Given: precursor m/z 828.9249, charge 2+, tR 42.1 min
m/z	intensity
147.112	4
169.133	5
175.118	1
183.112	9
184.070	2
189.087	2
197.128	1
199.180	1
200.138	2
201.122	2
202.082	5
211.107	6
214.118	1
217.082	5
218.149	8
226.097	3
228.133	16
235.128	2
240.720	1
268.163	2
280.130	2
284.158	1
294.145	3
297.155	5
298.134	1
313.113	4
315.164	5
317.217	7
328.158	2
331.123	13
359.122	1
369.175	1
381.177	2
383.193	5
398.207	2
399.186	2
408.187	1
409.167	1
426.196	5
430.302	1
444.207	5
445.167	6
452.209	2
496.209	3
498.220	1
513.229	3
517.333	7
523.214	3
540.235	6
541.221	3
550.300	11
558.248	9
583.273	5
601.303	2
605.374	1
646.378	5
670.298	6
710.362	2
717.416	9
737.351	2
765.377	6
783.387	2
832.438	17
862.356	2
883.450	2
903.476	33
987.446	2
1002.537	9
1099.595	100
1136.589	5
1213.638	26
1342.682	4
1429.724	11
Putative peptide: LNSENPVADAESIVAK, 0.99
PTMs: none
Calculated monoisotopic mass: 1655.8366 Da
Precursor error: -0.8 ppm
Measured neutral mass: 1655.835 Da
Order not fixed by the main ion series: L1-N2
Peaks accounted for:
| m/z | ion |
|---|---|
| 147.112 | y1 |
| 218.149 | y2 |
| 317.217 | y3 |
| 430.302 | y4 |
| 517.333 | y5 |
| 646.378 | y6 |
| 717.416 | y7 |
| 832.438 | y8 |
| 903.476 | y9 |
| 1002.537 | y10 |
| 1099.595 | y11 |
| 550.300 | y11++ |
| 1213.638 | y12 |
| 1342.682 | y13 |
| 1429.724 | y14 |
| 228.133 | b2 |
| 315.164 | b3 |
| 444.207 | b4 |
| 558.248 | b5 |
| 201.122 | y2-NH3 |
| 211.107 | b2-NH3 |
| 297.155 | b3-H2O |
| 426.196 | b4-H2O |
| 540.235 | b5-H2O |
| 541.221 | b5-NH3 |
| 737.351 | b7-NH3 |
| 200.138 | a2 |
| 169.133 | PV-CO internal |
| 184.070 | NS-H2O internal |
| 189.087 | SE-CO internal |
| 197.128 | PV internal |
| 202.082 | NS internal |
| 217.082 | SE internal |
| 268.163 | PVA internal |
| 313.113 | NSE-H2O internal |
| 331.123 | NSE internal |
| 383.193 | PVAD internal |
| 445.167 | NSEN internal |
| 583.273 | PVADAE internal |

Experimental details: In terms of species, the sample is from Arabidopsis thaliana. Enzyme used for proteolysis: trypsin.